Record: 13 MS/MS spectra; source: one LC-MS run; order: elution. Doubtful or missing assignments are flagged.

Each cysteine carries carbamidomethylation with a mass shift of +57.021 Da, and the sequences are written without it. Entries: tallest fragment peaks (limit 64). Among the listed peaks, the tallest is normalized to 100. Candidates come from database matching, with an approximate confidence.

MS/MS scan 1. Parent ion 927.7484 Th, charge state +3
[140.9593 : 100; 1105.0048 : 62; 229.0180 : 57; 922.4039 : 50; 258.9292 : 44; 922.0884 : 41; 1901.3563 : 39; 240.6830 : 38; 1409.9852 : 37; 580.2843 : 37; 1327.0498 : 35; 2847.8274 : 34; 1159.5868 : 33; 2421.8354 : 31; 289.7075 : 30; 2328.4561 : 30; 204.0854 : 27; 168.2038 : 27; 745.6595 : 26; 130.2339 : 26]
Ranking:
1. KEGEEPTVYSDEEEPKDESARKND	0.60
2. other	0.40
Labelled peaks:
580.2843: y10^2+
922.0884: precursor-17^3+
1105.0048: y19^2+
1159.5868: y10
1327.0498: y23^2+

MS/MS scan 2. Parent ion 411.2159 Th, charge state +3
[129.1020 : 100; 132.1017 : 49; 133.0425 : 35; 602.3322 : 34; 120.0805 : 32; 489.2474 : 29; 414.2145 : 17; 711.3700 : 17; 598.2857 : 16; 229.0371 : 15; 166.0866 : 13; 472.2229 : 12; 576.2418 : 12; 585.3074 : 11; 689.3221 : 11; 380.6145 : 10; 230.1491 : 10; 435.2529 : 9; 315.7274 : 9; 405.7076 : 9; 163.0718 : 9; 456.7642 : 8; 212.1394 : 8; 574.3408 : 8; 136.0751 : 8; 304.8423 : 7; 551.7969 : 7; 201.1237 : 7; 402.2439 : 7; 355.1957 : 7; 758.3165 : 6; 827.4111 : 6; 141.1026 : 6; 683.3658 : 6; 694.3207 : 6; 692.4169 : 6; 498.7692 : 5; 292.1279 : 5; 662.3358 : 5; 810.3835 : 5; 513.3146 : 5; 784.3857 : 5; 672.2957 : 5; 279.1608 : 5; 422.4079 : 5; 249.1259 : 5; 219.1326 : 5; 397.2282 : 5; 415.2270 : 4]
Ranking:
1. KTPEKQDICL	0.90
Precursor error: -1.6 ppm
Bonds covered: 4 of 9
Species: Homo sapiens
Labelled peaks:
132.1017: y1
133.0425: Imm-C(cam)
212.1394: b2-18
230.1491: b2
292.1279: y2
405.7076: b7-17^2+
414.2145: b7^2+
810.3835: b7-17
827.4111: b7

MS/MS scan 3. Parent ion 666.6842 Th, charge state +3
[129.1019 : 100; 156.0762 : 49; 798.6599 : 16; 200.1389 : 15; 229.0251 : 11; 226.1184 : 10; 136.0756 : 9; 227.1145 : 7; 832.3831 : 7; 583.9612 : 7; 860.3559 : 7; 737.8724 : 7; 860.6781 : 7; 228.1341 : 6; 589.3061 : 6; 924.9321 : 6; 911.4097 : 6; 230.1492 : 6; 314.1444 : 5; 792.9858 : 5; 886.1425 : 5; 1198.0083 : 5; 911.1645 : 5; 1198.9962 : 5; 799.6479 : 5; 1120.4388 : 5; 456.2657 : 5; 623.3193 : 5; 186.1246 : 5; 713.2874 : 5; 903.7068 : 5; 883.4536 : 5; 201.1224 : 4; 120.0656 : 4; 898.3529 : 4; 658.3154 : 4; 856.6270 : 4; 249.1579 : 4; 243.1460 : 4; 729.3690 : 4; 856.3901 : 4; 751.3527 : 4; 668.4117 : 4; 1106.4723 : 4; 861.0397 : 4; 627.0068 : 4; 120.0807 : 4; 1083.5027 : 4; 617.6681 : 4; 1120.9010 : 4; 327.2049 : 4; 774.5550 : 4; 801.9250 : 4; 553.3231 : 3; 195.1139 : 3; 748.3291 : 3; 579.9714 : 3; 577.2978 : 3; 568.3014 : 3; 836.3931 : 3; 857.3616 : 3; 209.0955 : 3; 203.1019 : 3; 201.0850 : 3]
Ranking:
1. KTVEKITSEGGDGATKYIT	0.90
Precursor error: -0.5 ppm
Bonds covered: 6 of 18
Species: Homo sapiens
Labelled peaks:
120.0656: y1
136.0756: Imm-Y
230.1492: b2
623.3193: b12^2+
737.8724: b15^2+
801.9250: b16^2+
883.4536: b17^2+

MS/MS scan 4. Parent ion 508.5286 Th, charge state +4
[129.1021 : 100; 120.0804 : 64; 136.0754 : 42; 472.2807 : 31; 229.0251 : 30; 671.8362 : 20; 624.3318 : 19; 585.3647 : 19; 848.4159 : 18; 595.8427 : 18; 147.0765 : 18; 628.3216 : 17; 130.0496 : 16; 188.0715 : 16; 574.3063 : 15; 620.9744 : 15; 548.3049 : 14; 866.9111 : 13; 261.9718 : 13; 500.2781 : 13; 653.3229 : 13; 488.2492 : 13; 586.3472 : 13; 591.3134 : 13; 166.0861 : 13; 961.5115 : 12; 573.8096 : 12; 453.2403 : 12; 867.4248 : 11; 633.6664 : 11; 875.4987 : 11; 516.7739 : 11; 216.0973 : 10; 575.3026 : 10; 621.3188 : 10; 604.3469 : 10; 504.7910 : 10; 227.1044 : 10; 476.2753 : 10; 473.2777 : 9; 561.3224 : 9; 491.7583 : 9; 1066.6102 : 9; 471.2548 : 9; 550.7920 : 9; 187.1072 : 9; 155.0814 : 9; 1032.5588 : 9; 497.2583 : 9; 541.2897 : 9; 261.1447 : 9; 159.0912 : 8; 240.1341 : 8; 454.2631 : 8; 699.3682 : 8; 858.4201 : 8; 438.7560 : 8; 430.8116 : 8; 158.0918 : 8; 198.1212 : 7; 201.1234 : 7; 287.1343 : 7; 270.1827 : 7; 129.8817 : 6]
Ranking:
1. KTIEIQATNALDEKSKLE	0.90
Precursor error: -2.1 ppm
Bonds covered: 8 of 17
Species: Homo sapiens
Labelled peaks:
130.0496: y1-18
261.1447: y2
287.1343: internal ATN
454.2631: b4-18
472.2807: b4
473.2777: internal EKSK
476.2753: y4
491.7583: b9-17^2+
500.2781: b9^2+
516.7739: y9^2+
573.8096: y10^2+
574.3063: y10^2+ isotope
585.3647: b5
586.3472: y5-18
624.3318: y11^2+
961.5115: y8
1032.5588: y9

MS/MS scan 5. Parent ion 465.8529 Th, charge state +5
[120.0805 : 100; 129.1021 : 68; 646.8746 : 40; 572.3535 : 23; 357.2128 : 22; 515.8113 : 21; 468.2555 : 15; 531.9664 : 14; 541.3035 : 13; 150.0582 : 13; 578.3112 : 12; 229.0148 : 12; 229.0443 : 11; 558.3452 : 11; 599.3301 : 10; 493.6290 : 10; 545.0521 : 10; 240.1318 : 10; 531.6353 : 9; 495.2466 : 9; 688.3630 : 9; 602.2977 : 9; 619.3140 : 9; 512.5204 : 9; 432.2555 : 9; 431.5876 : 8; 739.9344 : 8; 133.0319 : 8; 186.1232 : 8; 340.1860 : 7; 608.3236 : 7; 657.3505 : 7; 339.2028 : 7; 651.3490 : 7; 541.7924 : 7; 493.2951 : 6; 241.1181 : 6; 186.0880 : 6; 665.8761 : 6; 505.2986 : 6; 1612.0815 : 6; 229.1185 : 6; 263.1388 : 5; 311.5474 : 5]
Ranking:
1. KEVFDNDGKPRVDILKAHLM	0.90
Precursor error: -1.3 ppm
Bonds covered: 8 of 19
Species: Homo sapiens
Labelled peaks:
120.0805: Imm-F
150.0582: y1
186.1232: internal GK
229.1185: internal EV
240.1318: b2-18
241.1181: b2-17
263.1388: y2
339.2028: b3-18
340.1860: b3-17
357.2128: b3
431.5876: y11^3+
468.2555: internal PRVD
493.2951: y13^3+
493.6290: y13^3+ isotope
531.6353: y14^3+
531.9664: y14^3+ isotope
599.3301: y5
619.3140: b5
646.8746: y11^2+
688.3630: b18^3+

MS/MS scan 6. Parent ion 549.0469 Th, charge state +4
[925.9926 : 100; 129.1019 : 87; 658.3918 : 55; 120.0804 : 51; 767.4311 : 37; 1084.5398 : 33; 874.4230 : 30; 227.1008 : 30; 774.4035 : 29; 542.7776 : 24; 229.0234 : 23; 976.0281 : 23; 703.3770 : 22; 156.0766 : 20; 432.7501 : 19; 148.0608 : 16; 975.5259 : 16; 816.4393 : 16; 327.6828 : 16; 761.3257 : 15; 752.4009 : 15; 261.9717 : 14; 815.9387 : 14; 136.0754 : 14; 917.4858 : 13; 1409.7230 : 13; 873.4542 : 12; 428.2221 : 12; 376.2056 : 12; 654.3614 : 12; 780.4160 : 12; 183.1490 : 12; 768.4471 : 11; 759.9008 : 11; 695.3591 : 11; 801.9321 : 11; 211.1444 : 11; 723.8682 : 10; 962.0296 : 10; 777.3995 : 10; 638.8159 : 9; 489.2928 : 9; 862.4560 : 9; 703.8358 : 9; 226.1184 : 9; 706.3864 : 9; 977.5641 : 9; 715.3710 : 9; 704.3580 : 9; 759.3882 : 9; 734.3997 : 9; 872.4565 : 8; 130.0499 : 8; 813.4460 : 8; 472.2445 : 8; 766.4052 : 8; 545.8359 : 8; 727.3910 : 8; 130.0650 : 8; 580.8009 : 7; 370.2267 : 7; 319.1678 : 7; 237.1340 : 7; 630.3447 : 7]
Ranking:
1. KKANPDLPILIRECSDVQP	0.90
Precursor error: -1.8 ppm
Bonds covered: 8 of 18
Species: Homo sapiens
Labelled peaks:
129.1019: b2^2+
226.1184: y2-18
227.1008: y2-17
319.1678: b6-17^2+
327.6828: b6^2+
432.7501: b8^2+
489.2928: b9^2+
545.8359: b10^2+
654.3614: b6
767.4311: b7
816.4393: b14-17^2+
917.4858: b16-17^2+
925.9926: b16^2+
975.5259: b17^2+
976.0281: b17^2+ isotope
977.5641: b9
1409.7230: y12-17

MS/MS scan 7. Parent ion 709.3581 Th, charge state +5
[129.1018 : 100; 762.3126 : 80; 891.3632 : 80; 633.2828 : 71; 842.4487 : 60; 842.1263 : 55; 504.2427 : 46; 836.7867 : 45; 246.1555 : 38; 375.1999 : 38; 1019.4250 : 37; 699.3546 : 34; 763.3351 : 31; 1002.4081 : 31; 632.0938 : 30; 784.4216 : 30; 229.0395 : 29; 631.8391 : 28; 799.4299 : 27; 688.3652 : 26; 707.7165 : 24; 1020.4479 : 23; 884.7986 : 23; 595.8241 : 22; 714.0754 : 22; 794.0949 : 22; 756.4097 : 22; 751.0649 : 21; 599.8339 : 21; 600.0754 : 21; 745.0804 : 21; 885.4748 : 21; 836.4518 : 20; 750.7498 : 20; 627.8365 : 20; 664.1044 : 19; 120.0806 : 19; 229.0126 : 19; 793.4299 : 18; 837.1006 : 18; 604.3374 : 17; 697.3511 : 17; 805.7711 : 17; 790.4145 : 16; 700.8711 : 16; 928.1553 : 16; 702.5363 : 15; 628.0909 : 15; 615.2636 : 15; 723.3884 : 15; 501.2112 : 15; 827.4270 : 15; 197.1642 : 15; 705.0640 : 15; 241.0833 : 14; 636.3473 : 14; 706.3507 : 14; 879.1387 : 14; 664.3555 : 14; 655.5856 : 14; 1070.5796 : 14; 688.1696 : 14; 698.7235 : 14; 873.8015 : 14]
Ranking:
1. KLNLSSRIRQLEEEKNSLQEQQEEEEEAR	0.90
Precursor error: -1.9 ppm
Bonds covered: 9 of 28
Species: Homo sapiens
Labelled peaks:
246.1555: y2
375.1999: y3
501.2112: y8-18^2+
504.2427: y4
615.2636: y5-18
633.2828: y5
756.4097: b19^3+
762.3126: y6
799.4299: b20^3+
842.1263: b21^3+
884.7986: b22^3+
891.3632: y7
1002.4081: y8-17
1019.4250: y8

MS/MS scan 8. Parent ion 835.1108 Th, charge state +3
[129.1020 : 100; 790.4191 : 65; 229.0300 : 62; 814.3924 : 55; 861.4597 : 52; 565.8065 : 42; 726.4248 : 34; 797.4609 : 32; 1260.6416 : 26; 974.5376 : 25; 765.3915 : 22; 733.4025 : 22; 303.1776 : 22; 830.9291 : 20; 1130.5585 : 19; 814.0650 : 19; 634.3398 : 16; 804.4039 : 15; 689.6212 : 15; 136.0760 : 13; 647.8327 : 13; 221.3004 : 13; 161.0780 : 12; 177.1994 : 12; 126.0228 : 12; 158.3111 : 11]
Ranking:
1. KTKVIESTQDLGNDLAGVM(+15.99)ALQR	0.90
Precursor error: -0.2 ppm
Bonds covered: 8 of 22
Species: Homo sapiens
Labelled peaks:
303.1776: y2
565.8065: b10^2+
634.3398: y5
726.4248: y7-64
733.4025: y6
765.3915: b14^2+
790.4191: y7
797.4609: y8-64
861.4597: y8
974.5376: y9
1260.6416: y12

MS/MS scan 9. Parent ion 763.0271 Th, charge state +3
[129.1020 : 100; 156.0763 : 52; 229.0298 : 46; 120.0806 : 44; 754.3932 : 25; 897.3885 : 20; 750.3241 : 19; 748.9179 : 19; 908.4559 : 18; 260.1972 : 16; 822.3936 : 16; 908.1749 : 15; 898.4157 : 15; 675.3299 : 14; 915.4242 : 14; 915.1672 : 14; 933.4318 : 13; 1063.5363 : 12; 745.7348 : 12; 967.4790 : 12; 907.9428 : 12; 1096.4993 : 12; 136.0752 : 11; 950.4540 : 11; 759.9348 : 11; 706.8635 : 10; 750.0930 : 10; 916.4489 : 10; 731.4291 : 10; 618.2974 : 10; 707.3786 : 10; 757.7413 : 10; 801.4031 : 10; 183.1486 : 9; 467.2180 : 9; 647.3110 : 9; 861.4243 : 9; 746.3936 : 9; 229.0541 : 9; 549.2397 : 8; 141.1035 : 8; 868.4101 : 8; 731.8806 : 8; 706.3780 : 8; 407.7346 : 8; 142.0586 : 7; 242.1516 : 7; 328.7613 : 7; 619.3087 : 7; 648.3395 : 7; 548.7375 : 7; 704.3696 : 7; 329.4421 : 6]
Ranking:
1. KACEFGGFQAQIQFGPHVEH	0.90
Precursor error: -2.0 ppm
Bonds covered: 9 of 19
Species: Homo sapiens
Labelled peaks:
120.0806: Imm-F
156.0763: y1
467.2180: y8-17^2+
548.7375: b10^2+
549.2397: b10^2+ isotope
618.2974: y5
675.3299: y6
750.3241: b7
822.3936: y7
897.3885: b8
933.4318: y8-17
950.4540: y8
1063.5363: y9
1096.4993: b10

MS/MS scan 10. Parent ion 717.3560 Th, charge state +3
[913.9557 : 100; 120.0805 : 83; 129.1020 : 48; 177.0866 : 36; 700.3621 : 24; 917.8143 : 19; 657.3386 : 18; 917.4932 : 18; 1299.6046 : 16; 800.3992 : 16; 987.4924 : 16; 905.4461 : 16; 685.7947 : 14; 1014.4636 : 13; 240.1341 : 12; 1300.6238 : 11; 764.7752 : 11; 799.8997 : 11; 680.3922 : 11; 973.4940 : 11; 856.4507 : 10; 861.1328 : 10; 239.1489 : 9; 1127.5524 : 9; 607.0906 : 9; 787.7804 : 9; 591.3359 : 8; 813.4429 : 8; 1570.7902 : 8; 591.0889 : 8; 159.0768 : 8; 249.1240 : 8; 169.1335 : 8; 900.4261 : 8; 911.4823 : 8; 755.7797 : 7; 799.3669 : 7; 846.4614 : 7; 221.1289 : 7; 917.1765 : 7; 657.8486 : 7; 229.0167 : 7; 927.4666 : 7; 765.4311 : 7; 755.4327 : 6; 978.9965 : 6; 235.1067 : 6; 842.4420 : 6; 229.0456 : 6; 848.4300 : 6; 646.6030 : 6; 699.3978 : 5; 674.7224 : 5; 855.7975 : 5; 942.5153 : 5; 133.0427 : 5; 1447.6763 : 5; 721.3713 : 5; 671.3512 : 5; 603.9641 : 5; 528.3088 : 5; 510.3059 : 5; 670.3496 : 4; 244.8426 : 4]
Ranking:
1. KQATVGDINTERPGMLDFTG	0.90
Precursor error: -0.6 ppm
Bonds covered: 8 of 19
Species: Homo sapiens
Labelled peaks:
120.0805: b2-18^2+
159.0768: y2-18
177.0866: y2
221.1289: internal FT-28
239.1489: b2-18
240.1341: b2-17
249.1240: internal FT
510.3059: b5-18
528.3088: b5
657.3386: b12^2+
700.3621: b7
799.8997: b15^2+
800.3992: b15^2+ isotope
813.4429: b8
856.4507: b16^2+
905.4461: b17-17^2+
913.9557: b17^2+
987.4924: b18^2+

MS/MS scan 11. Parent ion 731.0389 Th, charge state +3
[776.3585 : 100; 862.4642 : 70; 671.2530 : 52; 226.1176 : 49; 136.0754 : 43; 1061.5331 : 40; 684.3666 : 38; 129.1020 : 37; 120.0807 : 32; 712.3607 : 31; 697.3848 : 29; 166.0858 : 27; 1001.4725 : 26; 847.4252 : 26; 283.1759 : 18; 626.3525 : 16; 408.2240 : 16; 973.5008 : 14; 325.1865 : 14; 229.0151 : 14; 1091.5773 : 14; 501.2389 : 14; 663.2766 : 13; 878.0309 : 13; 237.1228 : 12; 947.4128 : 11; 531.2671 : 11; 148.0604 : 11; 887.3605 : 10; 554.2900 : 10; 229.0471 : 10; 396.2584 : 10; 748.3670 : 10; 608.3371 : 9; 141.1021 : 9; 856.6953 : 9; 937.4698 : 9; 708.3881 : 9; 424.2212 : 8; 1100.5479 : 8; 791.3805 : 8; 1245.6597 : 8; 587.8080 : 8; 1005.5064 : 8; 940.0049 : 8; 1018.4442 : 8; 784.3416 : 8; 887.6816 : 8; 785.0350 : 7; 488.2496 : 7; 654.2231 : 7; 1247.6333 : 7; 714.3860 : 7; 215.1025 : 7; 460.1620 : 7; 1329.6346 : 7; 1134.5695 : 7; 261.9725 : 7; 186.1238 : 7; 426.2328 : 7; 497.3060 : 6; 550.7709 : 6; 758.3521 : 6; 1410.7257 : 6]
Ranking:
1. KM(+15.99)ADSGGLPQVTQPGKLTEAF	0.90
Precursor error: -1.9 ppm
Bonds covered: 8 of 20
Species: Homo sapiens
Labelled peaks:
120.0807: Imm-F
166.0858: y1
237.1228: y2
283.1759: b3-64
325.1865: internal PQV
396.2584: internal PGKL
426.2328: internal PQVT
497.3060: internal PGKLT
501.2389: b10^2+
550.7709: b11^2+
554.2900: internal PQVTQ
626.3525: internal PGKLTE
663.2766: b7
708.3881: y6
712.3607: b8-64
748.3670: a8
758.3521: b8-18
776.3585: b8
862.4642: y8
937.4698: b10-64
973.5008: y9-17
1001.4725: b10
1091.5773: y10
1100.5479: b11
1329.6346: b13
Probably mixed in: KGSSGAPVYVDLAYIPNHCSG (3+), giving b2 186.1238, y4 460.1620, y6 671.2530, b8 684.3666, y7 784.3416, b9 847.4252, y9 1018.4442

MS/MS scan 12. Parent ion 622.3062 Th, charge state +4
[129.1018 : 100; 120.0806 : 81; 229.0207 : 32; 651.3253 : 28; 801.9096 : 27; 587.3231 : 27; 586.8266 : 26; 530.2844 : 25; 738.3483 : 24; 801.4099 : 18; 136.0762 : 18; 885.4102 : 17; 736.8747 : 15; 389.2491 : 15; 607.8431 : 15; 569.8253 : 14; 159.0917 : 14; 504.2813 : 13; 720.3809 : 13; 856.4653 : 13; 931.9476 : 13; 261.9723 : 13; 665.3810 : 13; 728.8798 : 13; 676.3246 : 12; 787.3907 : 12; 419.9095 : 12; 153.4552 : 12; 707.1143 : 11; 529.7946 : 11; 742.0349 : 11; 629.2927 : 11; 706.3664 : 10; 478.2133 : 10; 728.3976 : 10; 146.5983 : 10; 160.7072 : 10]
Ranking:
1. KCSVIRDSLLQDGEFSM(+15.99)DLRT	0.90
Precursor error: +0.6 ppm
Bonds covered: 8 of 20
Species: Homo sapiens
Labelled peaks:
120.0806: Imm-F
389.2491: y3
504.2813: y4
530.2844: b9^2+
586.8266: b10^2+
587.3231: b10^2+ isotope
651.3253: y5
736.8747: b13^2+
738.3483: y6
801.4099: b14^2+
801.9096: b14^2+ isotope
885.4102: y7

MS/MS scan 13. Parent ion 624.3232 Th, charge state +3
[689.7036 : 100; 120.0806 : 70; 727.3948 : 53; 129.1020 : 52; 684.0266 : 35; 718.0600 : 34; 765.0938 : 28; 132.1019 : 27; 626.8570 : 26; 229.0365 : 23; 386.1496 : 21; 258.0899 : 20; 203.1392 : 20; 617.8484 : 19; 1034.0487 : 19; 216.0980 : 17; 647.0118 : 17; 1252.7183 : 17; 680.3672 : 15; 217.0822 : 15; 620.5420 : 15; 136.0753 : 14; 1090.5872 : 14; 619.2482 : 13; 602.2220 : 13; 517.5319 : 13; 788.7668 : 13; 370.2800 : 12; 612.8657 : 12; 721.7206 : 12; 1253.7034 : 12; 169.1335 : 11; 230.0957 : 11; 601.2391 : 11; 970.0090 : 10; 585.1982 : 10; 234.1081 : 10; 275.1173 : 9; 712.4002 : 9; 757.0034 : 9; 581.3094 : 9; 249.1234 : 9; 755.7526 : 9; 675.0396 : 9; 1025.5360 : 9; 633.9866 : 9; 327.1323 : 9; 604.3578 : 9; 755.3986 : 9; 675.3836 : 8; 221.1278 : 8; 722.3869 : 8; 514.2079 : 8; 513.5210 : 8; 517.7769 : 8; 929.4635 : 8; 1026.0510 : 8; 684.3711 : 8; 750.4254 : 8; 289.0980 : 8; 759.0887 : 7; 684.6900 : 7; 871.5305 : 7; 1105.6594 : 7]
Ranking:
1. KKLPVGFTFSFPCQQS	0.99
Precursor error: +1.6 ppm
Bonds covered: 7 of 15
Species: Homo sapiens
Labelled peaks:
120.0806: Imm-F
129.1020: b2^2+
216.0980: y2-18
217.0822: y2-17
234.1081: y2
370.2800: b3
386.1496: internal PCQ
514.2079: internal PCQQ
601.2391: y5-18
602.2220: y5-17
617.8484: b11-18^2+
619.2482: y5
626.8570: b11^2+
675.3836: b12^2+
755.3986: b13^2+
871.5305: b8
1252.7183: b11

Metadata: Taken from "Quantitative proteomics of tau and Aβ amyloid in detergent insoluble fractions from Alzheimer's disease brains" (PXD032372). Biological source: Homo sapiens. Experimental condition: material: frontal cortex; clinical group: Alzheimer's disease. Digestion: Lys-N. Recorded with HCD fragmentation (instrument: Orbitrap Eclipse).